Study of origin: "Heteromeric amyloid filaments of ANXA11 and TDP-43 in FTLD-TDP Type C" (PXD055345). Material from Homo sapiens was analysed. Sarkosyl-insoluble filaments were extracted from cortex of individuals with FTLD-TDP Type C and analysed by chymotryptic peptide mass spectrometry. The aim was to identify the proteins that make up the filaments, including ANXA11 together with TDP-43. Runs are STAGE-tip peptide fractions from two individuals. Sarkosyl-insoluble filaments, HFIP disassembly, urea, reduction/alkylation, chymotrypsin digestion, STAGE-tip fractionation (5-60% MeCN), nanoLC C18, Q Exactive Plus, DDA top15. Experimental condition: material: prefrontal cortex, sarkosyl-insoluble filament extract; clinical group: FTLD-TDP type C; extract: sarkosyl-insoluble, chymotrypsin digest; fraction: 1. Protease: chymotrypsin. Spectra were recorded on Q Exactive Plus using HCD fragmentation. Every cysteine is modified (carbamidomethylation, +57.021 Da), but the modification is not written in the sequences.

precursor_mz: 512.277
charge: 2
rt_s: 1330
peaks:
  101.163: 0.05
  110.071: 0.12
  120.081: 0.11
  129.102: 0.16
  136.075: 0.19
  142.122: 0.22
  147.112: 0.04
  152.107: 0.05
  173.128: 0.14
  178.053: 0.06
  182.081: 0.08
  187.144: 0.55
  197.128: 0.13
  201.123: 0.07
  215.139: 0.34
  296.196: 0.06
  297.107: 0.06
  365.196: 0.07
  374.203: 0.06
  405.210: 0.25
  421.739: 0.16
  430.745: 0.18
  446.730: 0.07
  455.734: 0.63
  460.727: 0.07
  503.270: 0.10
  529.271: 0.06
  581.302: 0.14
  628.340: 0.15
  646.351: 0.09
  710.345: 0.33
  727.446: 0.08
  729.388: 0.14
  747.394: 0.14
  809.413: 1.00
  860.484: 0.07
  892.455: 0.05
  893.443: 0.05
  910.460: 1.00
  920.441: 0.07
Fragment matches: 182.081 is y1, 297.107 is y2, 581.302 is y4, 710.345 is y5, 809.413 is y6, 405.210 is y6 2+, 910.460 is y7, 455.734 is y7 2+, 215.139 is b2, 727.446 is b6, 421.739 is b7 2+, 892.455 is y7-H2O, 446.730 is y7-H2O 2+, 197.128 is b2-H2O, 296.196 is b3-H2O, 187.144 is a2, 503.270 is prec-H2O 2+, 173.128 is internal-TV-CO, 201.123 is internal-TV, 529.271 is internal-ERKD, 136.075 is immonium Y
Ranking:
  ITVERKDY | high
Mods: none; Monoisotopic mass: 1022.5397 Da; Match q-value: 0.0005; Protein match: Neurofilament medium polypeptide (NEFM, P07197); Position in protein: 254-261; Stretches of unproven order: R5-K6